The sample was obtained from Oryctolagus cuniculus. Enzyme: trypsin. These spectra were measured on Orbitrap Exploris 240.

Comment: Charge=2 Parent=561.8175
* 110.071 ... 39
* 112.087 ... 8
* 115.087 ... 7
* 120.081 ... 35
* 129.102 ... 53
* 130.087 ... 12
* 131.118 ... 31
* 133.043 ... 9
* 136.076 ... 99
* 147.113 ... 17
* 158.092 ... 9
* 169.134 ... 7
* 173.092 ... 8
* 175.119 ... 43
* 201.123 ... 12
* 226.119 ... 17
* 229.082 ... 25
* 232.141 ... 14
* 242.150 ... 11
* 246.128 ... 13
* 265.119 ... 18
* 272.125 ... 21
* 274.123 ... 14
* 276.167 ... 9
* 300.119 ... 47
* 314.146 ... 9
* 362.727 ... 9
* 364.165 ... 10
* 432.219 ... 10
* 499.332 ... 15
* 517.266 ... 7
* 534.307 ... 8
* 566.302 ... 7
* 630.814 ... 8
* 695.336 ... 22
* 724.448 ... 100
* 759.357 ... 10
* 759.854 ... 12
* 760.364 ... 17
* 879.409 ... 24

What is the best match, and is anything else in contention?
[Acetyl]-ADAVPQPVKR - 0.99

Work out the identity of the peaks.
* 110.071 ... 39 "unknown"
* 112.087 ... 8 "immonium R-NH3"
* 115.087 ... 7 "unknown"
* 120.081 ... 35 "unknown"
* 129.102 ... 53 "unknown"
* 130.087 ... 12 "unknown"
* 131.118 ... 31 "unknown"
* 133.043 ... 9 "unknown"
* 136.076 ... 99 "unknown"
* 147.113 ... 17 "unknown"
* 158.092 ... 9 "y1-NH3+"
* 169.134 ... 7 "unknown"
* 173.092 ... 8 "unknown"
* 175.119 ... 43 "y1+"
* 201.123 ... 12 "unknown"
* 226.119 ... 17 "unknown"
* 229.082 ... 25 "b2+"
* 232.141 ... 14 "unknown"
* 242.150 ... 11 "unknown"
* 246.128 ... 13 "unknown"
* 265.119 ... 18 "unknown"
* 272.125 ... 21 "a3+"
* 274.123 ... 14 "unknown"
* 276.167 ... 9 "unknown"
* 300.119 ... 47 "b3+"
* 314.146 ... 9 "unknown"
* 362.727 ... 9 "y6++"
* 364.165 ... 10 "unknown"
* 432.219 ... 10 "unknown"
* 499.332 ... 15 "y4+"
* 517.266 ... 7 "unknown"
* 534.307 ... 8 "unknown"
* 566.302 ... 7 "unknown"
* 630.814 ... 8 "unknown"
* 695.336 ... 22 "unknown"
* 724.448 ... 100 "y6+"
* 759.357 ... 10 "unknown"
* 759.854 ... 12 "unknown"
* 760.364 ... 17 "unknown"
* 879.409 ... 24 "unknown"